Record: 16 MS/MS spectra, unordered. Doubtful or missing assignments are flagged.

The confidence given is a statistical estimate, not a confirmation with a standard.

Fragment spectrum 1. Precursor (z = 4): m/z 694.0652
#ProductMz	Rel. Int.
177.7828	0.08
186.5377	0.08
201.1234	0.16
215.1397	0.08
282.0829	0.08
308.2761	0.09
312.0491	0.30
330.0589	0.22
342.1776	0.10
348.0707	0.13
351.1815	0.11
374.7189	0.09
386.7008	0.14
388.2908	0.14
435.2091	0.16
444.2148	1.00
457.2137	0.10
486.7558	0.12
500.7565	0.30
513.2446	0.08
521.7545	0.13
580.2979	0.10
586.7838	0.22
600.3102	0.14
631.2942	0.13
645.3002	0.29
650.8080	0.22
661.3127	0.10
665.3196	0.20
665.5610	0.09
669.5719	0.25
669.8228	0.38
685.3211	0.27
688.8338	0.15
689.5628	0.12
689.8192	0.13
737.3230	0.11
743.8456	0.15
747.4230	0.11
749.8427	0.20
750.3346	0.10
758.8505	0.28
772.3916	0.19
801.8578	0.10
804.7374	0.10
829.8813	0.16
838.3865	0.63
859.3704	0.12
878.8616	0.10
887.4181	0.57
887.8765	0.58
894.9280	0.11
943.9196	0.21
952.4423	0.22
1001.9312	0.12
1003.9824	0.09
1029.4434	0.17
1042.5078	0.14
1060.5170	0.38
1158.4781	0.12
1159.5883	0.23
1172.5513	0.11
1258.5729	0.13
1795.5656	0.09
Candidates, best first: {"KRDAETADIGDQSEVES(+79.97)DTEELKK": "95%"}
Chemical formula: C109H182N31O51P
Peak assignments: 342.18: b_6-H2O++, 351.18: b_6++, 386.70: b_7++, 388.29: y_3, 435.21: b_8-H2O++, 444.21: b_8++, 500.76: b_9++, 580.30: y_10-H3PO4++, 586.78: b_11++, 600.31: b_5, 650.81: b_12++, 669.57: precursor-H3PO4++++, 669.82: precursor-H3PO4++++ iso1, 685.32: b_13-H2O++, 689.56: precursor-H2O++++, 689.82: precursor-H2O++++ iso1, 737.32: y_12++, 747.42: y_6, 749.84: b_14-H2O++, 750.33: b_14-NH3++, 758.85: b_14++, 772.39: b_7, 838.39: y_15-H3PO4++, 878.86: y_15-NH3++, 887.42: b_8, 894.93: y_16-H3PO4++, 943.92: y_16++, 952.44: y_17-H3PO4++, 1029.44: y_8, 1060.52: y_9-H3PO4, 1158.48: y_9, 1159.59: y_10-H3PO4, 1172.55: b_11

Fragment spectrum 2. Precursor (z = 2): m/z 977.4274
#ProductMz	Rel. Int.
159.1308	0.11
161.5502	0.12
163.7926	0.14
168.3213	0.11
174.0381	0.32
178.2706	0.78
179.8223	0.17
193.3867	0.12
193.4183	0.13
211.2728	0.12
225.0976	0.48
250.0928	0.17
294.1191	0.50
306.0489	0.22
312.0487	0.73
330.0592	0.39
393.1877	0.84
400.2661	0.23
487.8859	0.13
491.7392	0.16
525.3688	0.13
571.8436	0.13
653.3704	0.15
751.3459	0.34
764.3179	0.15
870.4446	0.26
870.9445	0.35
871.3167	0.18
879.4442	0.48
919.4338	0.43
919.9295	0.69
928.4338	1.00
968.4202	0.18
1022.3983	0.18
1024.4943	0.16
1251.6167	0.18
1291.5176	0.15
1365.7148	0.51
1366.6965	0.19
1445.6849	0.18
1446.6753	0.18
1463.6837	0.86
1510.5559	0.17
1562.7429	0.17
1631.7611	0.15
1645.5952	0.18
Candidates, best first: unidentified

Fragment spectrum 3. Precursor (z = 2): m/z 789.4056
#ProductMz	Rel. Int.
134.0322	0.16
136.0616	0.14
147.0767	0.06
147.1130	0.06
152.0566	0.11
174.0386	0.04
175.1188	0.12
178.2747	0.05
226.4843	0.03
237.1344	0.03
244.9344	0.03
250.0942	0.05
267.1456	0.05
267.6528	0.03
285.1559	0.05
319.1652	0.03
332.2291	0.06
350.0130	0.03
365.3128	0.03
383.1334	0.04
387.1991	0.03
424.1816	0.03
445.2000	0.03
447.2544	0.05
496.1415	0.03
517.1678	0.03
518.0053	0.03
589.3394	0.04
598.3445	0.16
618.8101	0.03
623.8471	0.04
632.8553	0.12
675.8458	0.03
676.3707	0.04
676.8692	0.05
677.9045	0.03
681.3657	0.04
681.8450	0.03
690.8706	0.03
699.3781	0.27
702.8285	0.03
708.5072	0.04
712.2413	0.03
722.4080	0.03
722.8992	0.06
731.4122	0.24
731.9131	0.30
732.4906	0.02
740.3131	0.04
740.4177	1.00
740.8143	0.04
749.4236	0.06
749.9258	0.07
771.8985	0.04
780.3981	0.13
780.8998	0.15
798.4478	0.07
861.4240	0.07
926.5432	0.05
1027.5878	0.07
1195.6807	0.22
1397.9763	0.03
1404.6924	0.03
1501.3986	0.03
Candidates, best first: {"KSS(+79.97)PATKVPSKPDR": "99%"}
Chemical formula: C64H113N20O24P
Peak assignments: 175.12: y_1, 285.16: b_3-H3PO4, 383.13: b_3, 387.20: y_3, 589.34: y_11-H2O++, 598.34: y_11++, 632.86: y_12-H3PO4++, 676.37: y_13-H3PO4++, 676.87: y_13-H3PO4++ iso1, 681.37: y_6-H2O, 681.85: y_12++, 699.38: y_6, 740.42: precursor-H3PO4++, 780.40: precursor-H2O++, 780.90: precursor-NH3++, 798.45: y_7, 861.42: b_8-H2O, 926.54: y_8, 1027.59: y_9, 1195.68: y_11

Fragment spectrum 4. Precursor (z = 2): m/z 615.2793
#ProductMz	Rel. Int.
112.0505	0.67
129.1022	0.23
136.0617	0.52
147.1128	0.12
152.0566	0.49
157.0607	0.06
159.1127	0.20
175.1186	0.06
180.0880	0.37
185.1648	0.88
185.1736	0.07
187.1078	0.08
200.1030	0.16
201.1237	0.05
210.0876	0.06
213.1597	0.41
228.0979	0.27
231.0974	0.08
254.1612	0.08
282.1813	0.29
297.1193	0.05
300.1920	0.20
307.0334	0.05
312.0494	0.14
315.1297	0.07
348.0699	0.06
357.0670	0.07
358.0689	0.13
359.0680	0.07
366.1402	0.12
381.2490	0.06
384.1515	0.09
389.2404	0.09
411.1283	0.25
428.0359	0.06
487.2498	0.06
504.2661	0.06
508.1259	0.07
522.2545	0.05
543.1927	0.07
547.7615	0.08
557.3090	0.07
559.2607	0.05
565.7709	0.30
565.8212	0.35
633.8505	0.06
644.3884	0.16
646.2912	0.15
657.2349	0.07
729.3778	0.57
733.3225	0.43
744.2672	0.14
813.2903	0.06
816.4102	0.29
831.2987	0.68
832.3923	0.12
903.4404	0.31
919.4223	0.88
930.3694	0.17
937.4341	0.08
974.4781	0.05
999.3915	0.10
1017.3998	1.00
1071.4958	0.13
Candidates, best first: {"VISVSSNSNS(+79.97)R": "60%", "VISVSSNS(+79.97)NSR": "35%"}
The site of the modification is ambiguous.
Peak assignments (top candidate): 159.11: int SV-CO, 175.12: y_1, 185.16: a_2, 187.11: int SV, 201.12: int IS, 213.16: b_2, 282.18: b_3-H2O, 300.19: b_3, 381.25: b_4-H2O, 543.19: y_4, 559.26: y_5-H3PO4, 646.29: y_6-H3PO4, 657.23: y_5, 733.32: y_7-H3PO4, 744.27: y_6, 813.29: y_7-H2O, 831.30: y_7, 832.39: y_8-H3PO4, 919.42: y_9-H3PO4, 930.37: y_8, 999.39: y_9-H2O, 1017.40: y_9

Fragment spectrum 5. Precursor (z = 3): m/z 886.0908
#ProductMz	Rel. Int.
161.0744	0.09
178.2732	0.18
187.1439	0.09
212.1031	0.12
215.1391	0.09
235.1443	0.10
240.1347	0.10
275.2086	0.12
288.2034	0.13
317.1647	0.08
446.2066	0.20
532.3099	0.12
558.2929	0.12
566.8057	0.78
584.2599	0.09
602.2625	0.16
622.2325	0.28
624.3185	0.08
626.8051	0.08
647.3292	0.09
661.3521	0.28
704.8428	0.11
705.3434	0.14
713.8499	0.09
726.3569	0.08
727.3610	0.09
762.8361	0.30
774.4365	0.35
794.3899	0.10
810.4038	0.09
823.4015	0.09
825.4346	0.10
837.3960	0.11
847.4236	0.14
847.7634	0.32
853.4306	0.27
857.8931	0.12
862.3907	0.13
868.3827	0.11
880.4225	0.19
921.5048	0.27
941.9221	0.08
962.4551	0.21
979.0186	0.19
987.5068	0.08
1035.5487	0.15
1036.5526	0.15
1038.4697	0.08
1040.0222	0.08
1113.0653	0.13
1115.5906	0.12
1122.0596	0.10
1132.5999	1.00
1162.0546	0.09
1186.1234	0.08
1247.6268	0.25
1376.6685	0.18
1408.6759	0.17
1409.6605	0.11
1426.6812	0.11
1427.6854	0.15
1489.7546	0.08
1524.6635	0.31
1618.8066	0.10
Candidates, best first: {"GMKESS(+79.97)PLKELEDPNFIEEQKK": "80%", "GMKES(+79.97)SPLKELEDPNFIEEQKK": "20%"}
The site of the modification is ambiguous.
Peak assignments (top candidate): 161.07: a_2, 212.10: int PN, 275.21: y_2, 317.16: b_3, 446.21: b_4, 532.31: y_4, 558.29: y_9-NH3++, 566.81: y_9++, 584.26: b_10++, 602.26: b_6-H3PO4, 624.32: y_10++, 661.35: y_5, 713.85: b_13-H3PO4++, 762.84: b_13++, 774.44: y_6, 823.40: y_20+++, 853.43: precursor-H3PO4+++, 868.38: b_15++, 880.42: precursor-NH3+++, 921.50: y_7, 941.92: b_16++, 979.02: y_16++, 1035.55: y_8, 1036.55: y_8 iso1, 1038.47: b_9, 1132.60: y_9, 1247.63: y_10, 1376.67: y_11, 1426.68: b_13-H3PO4, 1427.69: b_13-H3PO4 iso1, 1489.75: y_12, 1524.66: b_13, 1618.81: y_13

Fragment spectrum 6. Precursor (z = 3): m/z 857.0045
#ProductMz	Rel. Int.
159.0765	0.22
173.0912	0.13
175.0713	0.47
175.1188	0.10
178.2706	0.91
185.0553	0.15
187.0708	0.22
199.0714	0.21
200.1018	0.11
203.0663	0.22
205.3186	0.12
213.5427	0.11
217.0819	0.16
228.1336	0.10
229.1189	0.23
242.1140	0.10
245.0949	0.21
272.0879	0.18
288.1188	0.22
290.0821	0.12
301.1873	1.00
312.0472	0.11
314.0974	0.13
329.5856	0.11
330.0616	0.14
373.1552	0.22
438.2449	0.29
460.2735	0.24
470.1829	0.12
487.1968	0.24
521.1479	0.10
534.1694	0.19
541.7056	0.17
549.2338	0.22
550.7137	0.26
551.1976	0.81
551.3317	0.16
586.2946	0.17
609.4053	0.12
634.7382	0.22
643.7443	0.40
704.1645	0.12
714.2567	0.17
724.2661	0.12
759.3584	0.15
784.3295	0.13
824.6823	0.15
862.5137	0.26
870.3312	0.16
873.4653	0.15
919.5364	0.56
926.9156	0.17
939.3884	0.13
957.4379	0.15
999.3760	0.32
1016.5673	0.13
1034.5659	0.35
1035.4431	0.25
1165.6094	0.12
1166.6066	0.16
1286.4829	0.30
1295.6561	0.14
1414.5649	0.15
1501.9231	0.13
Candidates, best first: none found

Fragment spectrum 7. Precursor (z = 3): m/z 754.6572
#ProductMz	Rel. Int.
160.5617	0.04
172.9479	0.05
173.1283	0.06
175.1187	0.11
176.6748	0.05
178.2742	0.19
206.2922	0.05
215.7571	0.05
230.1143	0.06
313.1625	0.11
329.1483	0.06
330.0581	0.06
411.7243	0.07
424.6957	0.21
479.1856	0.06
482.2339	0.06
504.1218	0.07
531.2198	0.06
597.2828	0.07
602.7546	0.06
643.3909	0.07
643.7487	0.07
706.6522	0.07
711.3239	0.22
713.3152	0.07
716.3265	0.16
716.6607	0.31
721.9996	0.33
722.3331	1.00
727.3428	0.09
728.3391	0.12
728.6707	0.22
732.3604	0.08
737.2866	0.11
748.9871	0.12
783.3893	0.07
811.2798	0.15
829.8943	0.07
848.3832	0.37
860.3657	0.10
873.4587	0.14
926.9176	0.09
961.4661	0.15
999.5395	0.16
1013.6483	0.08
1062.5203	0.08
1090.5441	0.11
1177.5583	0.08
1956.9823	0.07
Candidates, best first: {"RSS(+79.97)GPMDFQNTIHNMQYR": "55%", "RS(+79.97)SGPMDFQNTIHNMQYR": "45%"}
The site of the modification is ambiguous.
Peak assignments (top candidate): 175.12: y_1, 313.16: b_3-H3PO4, 424.70: y_6++, 597.28: y_4, 711.32: y_5, 722.00: precursor-H3PO4+++, 748.99: precursor-NH3+++, 811.28: b_7, 848.38: y_6, 860.37: b_8-H3PO4, 961.47: y_7, 1062.52: y_8

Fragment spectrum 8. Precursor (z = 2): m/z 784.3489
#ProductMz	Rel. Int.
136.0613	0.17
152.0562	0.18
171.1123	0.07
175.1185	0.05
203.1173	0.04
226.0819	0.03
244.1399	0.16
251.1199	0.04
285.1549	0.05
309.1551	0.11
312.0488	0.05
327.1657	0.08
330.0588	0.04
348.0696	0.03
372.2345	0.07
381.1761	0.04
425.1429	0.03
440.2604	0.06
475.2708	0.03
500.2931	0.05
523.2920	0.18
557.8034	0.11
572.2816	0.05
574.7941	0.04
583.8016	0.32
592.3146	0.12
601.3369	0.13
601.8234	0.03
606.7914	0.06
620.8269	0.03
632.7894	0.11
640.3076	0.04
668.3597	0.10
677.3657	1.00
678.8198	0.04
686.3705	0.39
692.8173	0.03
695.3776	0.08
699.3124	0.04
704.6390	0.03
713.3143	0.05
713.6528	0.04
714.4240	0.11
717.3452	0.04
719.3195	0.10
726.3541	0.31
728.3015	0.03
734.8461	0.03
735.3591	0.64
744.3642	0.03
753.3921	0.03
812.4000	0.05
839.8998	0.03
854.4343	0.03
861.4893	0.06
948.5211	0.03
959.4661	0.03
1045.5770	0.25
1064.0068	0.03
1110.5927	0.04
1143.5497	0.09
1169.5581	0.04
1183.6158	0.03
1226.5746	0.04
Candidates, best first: {"LGSS(+79.97)PSFLTQKS(+79.97)R": "98%"}
Chemical formula: C61H104N18O26P2
Peak assignments: 171.11: b_2, 175.12: y_1, 244.14: y_2-H3PO4, 327.17: b_4-H3PO4, 372.23: y_3-H3PO4, 425.14: b_4, 500.29: y_4-H3PO4, 523.29: y_9-H3PO4++, 572.28: y_9++, 601.34: y_5-H3PO4, 606.79: y_10-H3PO4++, 678.82: y_12-H3PO4++, 699.31: y_5, 714.42: y_6-H3PO4, 735.36: precursor-H3PO4++, 812.40: y_6, 861.49: y_7-H3PO4, 948.52: y_8-H3PO4, 959.47: y_7, 1045.58: y_9-H3PO4, 1143.55: y_9, 1226.57: b_11

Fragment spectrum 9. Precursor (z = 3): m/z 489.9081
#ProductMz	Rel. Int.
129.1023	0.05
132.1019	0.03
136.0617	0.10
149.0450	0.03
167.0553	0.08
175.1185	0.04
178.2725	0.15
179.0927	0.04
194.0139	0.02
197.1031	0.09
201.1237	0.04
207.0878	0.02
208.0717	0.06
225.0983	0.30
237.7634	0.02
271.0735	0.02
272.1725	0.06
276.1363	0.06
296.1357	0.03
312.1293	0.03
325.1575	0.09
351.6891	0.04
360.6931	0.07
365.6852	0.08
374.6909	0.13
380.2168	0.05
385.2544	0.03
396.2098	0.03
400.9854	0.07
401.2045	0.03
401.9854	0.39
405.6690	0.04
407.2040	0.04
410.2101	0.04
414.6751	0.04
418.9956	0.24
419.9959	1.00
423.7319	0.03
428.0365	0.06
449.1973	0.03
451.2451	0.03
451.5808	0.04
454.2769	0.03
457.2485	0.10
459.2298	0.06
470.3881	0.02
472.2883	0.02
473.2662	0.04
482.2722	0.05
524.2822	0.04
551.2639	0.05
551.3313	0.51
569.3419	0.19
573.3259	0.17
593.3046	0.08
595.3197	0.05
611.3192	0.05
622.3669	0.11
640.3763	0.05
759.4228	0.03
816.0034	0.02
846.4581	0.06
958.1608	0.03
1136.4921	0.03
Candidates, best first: {"SHSLVSHAPS(+79.97)IPR": "55%", "SHSLVS(+79.97)HAPSIPR": "40%"}
The site of the modification is ambiguous.
Peak assignments (top candidate): 175.12: y_1, 197.10: a_2, 207.09: b_2-H2O, 225.10: b_2, 272.17: y_2, 296.14: int SHA, 312.13: b_3, 325.16: y_5++, 365.69: b_7-H2O++, 374.69: b_7++, 380.22: y_7-H3PO4++, 385.25: y_3, 401.20: b_8-H2O++, 407.20: b_4-H2O, 410.21: b_8++, 423.73: y_8-H3PO4++, 454.28: y_4-H3PO4, 457.25: precursor-H3PO4+++, 473.27: y_9-H3PO4++, 524.28: b_5, 551.33: y_5-H3PO4, 573.33: y_11-H3PO4++, 593.30: b_6-H2O, 611.32: b_6, 622.37: y_6-H3PO4, 759.42: y_7-H3PO4, 846.46: y_8-H3PO4

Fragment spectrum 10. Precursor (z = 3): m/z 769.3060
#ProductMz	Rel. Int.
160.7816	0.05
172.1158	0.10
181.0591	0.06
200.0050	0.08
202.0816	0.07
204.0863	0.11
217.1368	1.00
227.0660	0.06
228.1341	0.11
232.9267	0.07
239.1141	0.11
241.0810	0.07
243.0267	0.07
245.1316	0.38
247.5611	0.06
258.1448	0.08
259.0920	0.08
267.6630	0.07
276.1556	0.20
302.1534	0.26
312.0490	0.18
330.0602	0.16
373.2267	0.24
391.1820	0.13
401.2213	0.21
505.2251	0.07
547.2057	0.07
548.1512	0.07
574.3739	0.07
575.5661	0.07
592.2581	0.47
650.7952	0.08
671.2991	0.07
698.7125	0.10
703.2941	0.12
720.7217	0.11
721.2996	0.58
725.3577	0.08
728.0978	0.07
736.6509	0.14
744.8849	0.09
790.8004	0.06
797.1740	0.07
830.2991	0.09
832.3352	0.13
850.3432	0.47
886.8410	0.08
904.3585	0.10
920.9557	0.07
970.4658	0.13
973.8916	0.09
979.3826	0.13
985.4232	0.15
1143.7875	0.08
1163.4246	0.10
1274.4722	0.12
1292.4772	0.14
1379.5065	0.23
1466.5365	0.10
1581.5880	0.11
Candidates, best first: {"MIGVLNNSSES(+79.97)DEEESNDEK": "65%", "MIGVLNNSS(+79.97)ESDEEESNDEK": "20%", "MIGVLNNS(+79.97)SESDEEESNDEK": "10%"}
The site of the modification is ambiguous.
Peak assignments (top candidate): 202.08: int NS, 217.14: a_2, 228.13: int LN, 241.08: int EE-H2O, 245.13: b_2, 258.14: y_2-H2O, 259.09: int EE, 276.16: y_2, 302.15: b_3, 373.23: a_4, 391.18: y_3, 401.22: b_4, 505.23: y_4, 592.26: y_5, 703.29: y_6-H2O, 721.30: y_6, 725.36: b_7-NH3, 736.65: precursor-H3PO4+++, 790.80: y_14-H3PO4++, 832.34: y_7-H2O, 850.34: y_7, 904.36: y_16-H3PO4++, 979.38: y_8, 1163.42: y_10-H3PO4, 1292.48: y_11-H3PO4, 1379.51: y_12-H3PO4, 1466.54: y_13-H3PO4

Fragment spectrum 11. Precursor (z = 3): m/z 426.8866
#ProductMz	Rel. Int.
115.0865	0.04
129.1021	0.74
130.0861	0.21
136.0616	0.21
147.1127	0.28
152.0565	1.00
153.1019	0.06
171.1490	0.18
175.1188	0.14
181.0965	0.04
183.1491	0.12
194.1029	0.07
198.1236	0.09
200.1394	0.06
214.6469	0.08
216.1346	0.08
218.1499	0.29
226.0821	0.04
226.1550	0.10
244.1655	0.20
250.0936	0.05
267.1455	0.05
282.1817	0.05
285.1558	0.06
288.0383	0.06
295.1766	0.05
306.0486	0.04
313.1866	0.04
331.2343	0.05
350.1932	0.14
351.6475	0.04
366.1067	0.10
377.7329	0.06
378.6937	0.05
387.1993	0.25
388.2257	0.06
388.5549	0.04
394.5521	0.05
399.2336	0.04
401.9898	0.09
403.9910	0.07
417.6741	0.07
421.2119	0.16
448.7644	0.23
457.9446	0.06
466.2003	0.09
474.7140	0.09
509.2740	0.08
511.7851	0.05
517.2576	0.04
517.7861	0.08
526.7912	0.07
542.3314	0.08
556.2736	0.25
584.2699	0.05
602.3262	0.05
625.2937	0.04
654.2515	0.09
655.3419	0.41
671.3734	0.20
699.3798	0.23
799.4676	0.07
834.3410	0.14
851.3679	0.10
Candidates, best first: {"KSS(+79.97)PKENPIAK": "90%", "KS(+79.97)SPKENPIAK": "5%"}
The site of the modification is ambiguous.
Chemical formula: C52H92N15O20P
Peak assignments (top candidate): 129.10: y_1-H2O, 130.09: y_1-NH3, 147.11: y_1, 198.12: b_2-H2O, 200.14: y_2-H2O, 214.65: y_4++, 216.13: b_2, 218.15: y_2, 282.18: int PIA, 285.16: b_3-H3PO4, 331.23: y_3, 366.11: b_3-NH3, 417.67: b_7-NH3++, 421.21: precursor-NH3+++, 448.76: y_8++, 466.20: b_8-NH3++, 474.71: b_8++, 517.79: b_10-H3PO4++, 526.79: y_10-H3PO4++, 542.33: y_5, 671.37: y_6, 799.47: y_7, 834.34: b_7-NH3, 851.37: b_7

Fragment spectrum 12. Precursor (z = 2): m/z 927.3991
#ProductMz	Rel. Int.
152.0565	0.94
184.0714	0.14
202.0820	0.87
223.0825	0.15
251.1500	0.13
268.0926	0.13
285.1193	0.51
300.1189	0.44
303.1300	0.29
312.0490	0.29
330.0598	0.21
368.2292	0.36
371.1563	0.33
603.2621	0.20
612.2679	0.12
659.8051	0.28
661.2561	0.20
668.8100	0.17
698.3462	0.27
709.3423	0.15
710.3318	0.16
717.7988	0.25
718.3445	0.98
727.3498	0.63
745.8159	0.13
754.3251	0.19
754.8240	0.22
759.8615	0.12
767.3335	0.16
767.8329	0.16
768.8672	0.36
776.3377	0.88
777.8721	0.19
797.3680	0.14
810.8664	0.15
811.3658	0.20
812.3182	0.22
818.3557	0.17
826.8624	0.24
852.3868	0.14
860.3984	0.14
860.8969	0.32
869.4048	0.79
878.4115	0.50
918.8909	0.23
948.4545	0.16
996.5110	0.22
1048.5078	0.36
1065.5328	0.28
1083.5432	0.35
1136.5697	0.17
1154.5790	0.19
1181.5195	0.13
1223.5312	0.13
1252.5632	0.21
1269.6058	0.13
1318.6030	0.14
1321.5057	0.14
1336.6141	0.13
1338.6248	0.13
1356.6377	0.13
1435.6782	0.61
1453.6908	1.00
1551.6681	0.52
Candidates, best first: {"NSTPSDASS(+79.97)TKNTDHIV": "45%", "NSTPSDASST(+79.97)KNTDHIV": "45%", "NSTPSDASSTKNT(+79.97)DHIV": "5%"}
The site of the modification is ambiguous.
Peak assignments (top candidate): 184.07: b_2-H2O, 202.08: b_2, 251.15: int HI, 285.12: b_3-H2O, 300.12: int PSD, 303.13: b_3, 368.23: y_3, 371.16: int PSDA, 698.35: y_6, 727.35: y_14-H3PO4++, 767.33: y_14-H2O++, 767.83: y_14-H2O++ iso1, 776.34: y_14++, 777.87: y_15-H3PO4++, 812.32: b_15++, 818.36: y_15-NH3++, 826.86: y_15++, 878.41: precursor-H3PO4++, 918.89: precursor-NH3++, 996.51: y_9-H3PO4, 1083.54: y_10-H3PO4, 1154.58: y_11-H3PO4, 1181.52: y_10, 1252.56: y_11, 1269.61: y_12-H3PO4, 1356.64: y_13-H3PO4, 1453.69: y_14-H3PO4, 1551.67: y_14

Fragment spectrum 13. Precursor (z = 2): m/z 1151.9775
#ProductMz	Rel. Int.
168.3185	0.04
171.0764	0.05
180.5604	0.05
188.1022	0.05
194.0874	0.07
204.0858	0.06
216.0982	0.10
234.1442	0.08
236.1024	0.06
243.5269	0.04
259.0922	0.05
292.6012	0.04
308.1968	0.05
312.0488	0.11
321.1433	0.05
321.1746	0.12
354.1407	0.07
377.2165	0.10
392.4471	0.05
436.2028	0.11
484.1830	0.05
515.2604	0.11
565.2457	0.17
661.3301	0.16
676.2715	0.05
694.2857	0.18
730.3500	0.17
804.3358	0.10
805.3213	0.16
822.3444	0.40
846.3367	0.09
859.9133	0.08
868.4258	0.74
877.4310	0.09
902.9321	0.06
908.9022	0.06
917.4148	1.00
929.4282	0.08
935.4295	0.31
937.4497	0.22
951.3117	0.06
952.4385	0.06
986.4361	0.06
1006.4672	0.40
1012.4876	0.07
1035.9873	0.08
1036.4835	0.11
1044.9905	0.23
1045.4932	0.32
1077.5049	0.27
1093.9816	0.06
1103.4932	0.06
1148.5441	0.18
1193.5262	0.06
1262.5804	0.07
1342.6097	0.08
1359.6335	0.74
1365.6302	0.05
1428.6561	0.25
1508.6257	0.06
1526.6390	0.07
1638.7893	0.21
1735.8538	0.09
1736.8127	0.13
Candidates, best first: {"NTSS(+79.97)PPIS(+79.97)PNAAAIQEEDSSK": "70%", "NTS(+79.97)SPPIS(+79.97)PNAAAIQEEDSSK": "25%", "NT(+79.97)SSPPIS(+79.97)PNAAAIQEEDSSK": "5%"}
The site of the modification is ambiguous.
Peak assignments (top candidate): 188.10: a_2, 216.10: b_2, 234.14: y_2, 259.09: int EE, 308.20: int PPI, 321.17: y_3, 436.20: y_4, 565.25: y_5, 676.27: y_6-H2O, 694.29: y_6, 804.34: y_7-H2O, 805.32: y_7-NH3, 822.34: y_7, 846.34: b_8-H3PO4, 868.43: y_17-H3PO4++, 908.90: y_17-NH3++, 917.41: y_17++, 935.43: y_8, 1006.47: y_9, 1077.50: y_10, 1148.54: y_11, 1262.58: y_12, 1342.61: y_13-NH3, 1359.63: y_13, 1428.66: y_14-H3PO4, 1508.63: y_14-H2O, 1526.64: y_14, 1638.79: y_16-H3PO4, 1735.85: y_17-H3PO4

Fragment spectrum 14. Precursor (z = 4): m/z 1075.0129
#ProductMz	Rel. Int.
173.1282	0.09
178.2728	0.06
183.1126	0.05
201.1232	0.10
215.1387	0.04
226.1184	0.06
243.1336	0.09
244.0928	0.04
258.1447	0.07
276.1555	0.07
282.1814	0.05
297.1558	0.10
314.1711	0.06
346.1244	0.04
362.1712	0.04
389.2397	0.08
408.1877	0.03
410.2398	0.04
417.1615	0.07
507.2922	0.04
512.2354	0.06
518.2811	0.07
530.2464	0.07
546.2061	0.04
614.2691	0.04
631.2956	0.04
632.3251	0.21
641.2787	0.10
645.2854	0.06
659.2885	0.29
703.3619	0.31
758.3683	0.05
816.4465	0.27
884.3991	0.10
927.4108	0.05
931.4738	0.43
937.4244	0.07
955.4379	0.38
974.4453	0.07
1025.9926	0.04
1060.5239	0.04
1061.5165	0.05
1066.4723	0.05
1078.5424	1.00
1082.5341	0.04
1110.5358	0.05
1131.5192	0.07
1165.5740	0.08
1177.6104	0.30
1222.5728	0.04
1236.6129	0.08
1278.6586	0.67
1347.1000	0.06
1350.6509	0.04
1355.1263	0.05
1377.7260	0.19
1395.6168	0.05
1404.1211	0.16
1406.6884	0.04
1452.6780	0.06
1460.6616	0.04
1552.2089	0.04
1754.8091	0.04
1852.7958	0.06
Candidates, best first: {"LEASEEPQAPLANTS(+79.97)ETNSIKGDTENIVTVFDLANEIEK": "30%", "LEASEEPQAPLANTSETNS(+79.97)IKGDTENIVTVFDLANEIEK": "30%", "LEASEEPQAPLANTSET(+79.97)NSIKGDTENIVTVFDLANEIEK": "15%", "LEASEEPQAPLANT(+79.97)SETNSIKGDTENIVTVFDLANEIEK": "10%"}
The site of the modification is ambiguous.
Peak assignments (top candidate): 173.13: int SI-CO, 183.11: int SI-H2O, 201.12: int SI, 215.14: a_2, 226.12: int PQ, 243.13: b_2, 244.09: int EN, 258.14: y_2-H2O, 276.16: y_2, 282.18: int APL, 297.16: int PQA, 314.17: b_3, 346.12: int SEE, 362.17: int VFD, 389.24: y_3, 410.24: int QAPL, 417.16: int EASE, 507.29: int PQAPL, 512.24: b_5-H2O, 518.28: y_4, 530.25: b_5, 631.30: a_6, 632.33: y_5, 641.28: b_6-H2O, 659.29: b_6, 703.36: y_6, 816.45: y_7, 884.40: b_8, 931.47: y_8, 937.42: b_9-H2O, 955.44: b_9, 1060.52: y_9-H2O, 1061.52: y_9-NH3, 1078.54: y_9, 1165.57: b_11, 1177.61: y_10, 1236.61: b_12, 1278.66: y_11, 1347.10: b_25++, 1350.65: b_13, 1355.13: b_26-H3PO4++, 1377.73: y_12, 1404.12: b_26++, 1460.66: b_27++, 1552.21: b_29-NH3++

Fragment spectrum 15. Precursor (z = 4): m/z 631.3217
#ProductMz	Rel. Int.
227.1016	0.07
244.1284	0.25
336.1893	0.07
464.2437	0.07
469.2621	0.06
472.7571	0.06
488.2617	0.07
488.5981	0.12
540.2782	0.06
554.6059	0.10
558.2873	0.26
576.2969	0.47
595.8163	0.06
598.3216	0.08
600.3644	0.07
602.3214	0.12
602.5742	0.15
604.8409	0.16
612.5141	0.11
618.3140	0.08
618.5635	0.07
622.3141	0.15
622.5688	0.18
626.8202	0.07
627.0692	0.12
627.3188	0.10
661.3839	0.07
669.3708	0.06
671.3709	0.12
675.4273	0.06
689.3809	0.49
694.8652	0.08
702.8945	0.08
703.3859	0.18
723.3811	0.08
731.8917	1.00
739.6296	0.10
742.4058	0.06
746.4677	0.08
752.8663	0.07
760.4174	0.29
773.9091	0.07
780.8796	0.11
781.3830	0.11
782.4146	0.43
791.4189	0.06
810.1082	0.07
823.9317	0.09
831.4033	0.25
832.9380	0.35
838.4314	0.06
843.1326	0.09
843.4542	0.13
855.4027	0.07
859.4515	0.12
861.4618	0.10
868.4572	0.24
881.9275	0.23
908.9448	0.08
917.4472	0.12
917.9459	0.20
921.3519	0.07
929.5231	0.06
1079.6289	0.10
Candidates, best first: none found

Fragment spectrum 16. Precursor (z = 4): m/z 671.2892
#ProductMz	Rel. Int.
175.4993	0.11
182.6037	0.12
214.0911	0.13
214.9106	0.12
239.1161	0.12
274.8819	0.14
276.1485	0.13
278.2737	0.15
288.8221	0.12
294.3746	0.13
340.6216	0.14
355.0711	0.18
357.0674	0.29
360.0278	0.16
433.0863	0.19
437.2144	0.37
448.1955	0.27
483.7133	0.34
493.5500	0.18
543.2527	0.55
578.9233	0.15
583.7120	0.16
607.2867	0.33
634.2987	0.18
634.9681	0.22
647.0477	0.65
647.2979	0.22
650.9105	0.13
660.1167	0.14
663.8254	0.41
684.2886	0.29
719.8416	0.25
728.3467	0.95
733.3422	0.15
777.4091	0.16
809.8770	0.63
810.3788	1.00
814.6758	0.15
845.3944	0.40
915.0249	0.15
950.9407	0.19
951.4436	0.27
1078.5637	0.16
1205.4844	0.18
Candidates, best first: unidentified

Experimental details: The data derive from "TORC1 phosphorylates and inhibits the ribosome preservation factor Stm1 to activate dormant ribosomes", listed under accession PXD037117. The study's record names Saccharomyces cerevisiae and Homo sapiens. The instrument used was Orbitrap Fusion Lumos.